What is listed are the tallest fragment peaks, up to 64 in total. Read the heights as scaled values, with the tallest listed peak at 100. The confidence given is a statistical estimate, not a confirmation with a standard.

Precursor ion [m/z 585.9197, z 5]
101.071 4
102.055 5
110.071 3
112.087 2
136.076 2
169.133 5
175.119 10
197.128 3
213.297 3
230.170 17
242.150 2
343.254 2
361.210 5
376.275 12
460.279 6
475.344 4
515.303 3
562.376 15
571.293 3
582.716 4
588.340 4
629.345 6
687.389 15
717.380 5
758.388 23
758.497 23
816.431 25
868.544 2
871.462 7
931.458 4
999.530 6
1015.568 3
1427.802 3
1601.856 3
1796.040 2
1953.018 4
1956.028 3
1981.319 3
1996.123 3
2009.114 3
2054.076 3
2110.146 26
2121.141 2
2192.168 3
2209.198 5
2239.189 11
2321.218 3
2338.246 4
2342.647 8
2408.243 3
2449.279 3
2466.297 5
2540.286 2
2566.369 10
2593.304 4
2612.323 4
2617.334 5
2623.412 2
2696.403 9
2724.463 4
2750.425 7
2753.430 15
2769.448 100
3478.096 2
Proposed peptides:
- (tmt)-MVQEAEK(tmt)YK(tmt)AEDEVQRER - 99%
Monoisotopic mass: 2924.5634 Da
Mass error: -0.5 ppm
Intensity explained: 36%
Bonds covered: 11 of 17
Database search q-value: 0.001
Residues the ladder does not order: A5-E6, K7-E11, R16-E17
Ions assigned: 175.119: y_1 | 687.389: y_5 | 816.431: y_6 | 931.458: y_7 | 2009.114: y_12 | 2209.198: y_14 | 361.210: b_1 | 460.279: b_2 | 588.340: b_3 | 717.380: b_4 | 2110.146: b_12 | 2239.189: b_13 | 2338.246: b_14 | 2466.297: b_15 | 571.293: y_4-NH3 | 2121.141: y_13-NH3 | 2192.168: y_14-NH3 | 629.345: b_7-NH3(2+) | 2321.218: b_14-NH3 | 2449.279: b_15-NH3 | 101.071: imm. Q | 102.055: imm. E | 112.087: imm. R-NH3 | 136.076: imm. Y | 230.170: cleaved tag

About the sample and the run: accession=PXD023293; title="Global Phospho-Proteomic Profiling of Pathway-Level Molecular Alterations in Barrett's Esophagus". The sample comes from Homo sapiens. Sample details: material: esophageal biopsy; multiplexed: Barrett's esophagus, paired adjacent normal and non-Barrett's control biopsies. Enzymatic digestion was performed using trypsin. Spectrometer: Q Exactive HF-X. Fragment m/z values are singly charged equivalents where a charge could be assigned, and as recorded otherwise.